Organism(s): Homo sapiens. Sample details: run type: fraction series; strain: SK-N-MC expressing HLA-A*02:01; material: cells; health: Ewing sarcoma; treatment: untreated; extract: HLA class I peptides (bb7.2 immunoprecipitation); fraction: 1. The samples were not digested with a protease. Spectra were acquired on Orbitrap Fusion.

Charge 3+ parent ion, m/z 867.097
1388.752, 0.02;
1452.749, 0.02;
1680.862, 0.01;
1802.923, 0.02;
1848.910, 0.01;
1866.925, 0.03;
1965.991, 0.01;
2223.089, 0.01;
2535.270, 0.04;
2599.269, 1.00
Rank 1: FTQEQVADIDGQYAM[Oxidation]TRAQRVR [60%] or other [40%]
Measured neutral mass: 2598.269 Da
Peak assignments: 1388.752 y12-CH4SO+; 1452.749 y12+; 1680.862 y14+; 1802.923 y16-CH4SO+; 1848.910 y16-H2O+; 1866.925 y16+; 1965.991 y17+; 2223.089 y19+; 2599.269 p+